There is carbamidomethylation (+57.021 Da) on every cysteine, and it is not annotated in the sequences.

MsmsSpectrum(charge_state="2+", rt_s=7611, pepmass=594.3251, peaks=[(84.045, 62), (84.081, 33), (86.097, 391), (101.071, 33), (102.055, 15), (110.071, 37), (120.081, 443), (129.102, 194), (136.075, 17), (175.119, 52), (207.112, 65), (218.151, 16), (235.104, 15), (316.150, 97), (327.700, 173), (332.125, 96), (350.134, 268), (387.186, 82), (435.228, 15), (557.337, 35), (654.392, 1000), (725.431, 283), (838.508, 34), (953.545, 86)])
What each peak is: y1+ (175.12) | y5+ (557.34) | y6+ (654.39) | y6++ (327.70) | y7+ (725.43) | y8+ (838.51) | y9+ (953.55) | b2+ (235.10) | b3+ (350.13) | b3-H2O+ (332.13) | a2+ (207.11) | internal-SDL (316.15) | internal-SDLA (387.19) | L/I immonium (86.10) | F immonium (120.08)
Sequence: FSDLAPPLTAR (firm, 99%)
Molecular formula: C54H86N14O16
Error: +0.9 ppm
Explained intensity: 88%
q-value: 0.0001
From protein: dihydrouracil dehydrogenase (NAD(+)) (pydX, Q88FQ1)
Neutral mass: 1186.636 Da
Residues the ladder does not order: F1-S2, P7-A10

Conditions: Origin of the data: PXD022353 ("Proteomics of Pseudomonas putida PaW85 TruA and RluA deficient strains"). Sampled organism(s): Pseudomonas putida KT2440. Sample conditions: strain: PaW85 (KT2440 isogenic); material: whole cells; genotype: truA deletion; medium: M9 glucose + casamino acids; time: mid-log phase. Peptides were produced with trypsin as the protease. The data come from LTQ Orbitrap XL.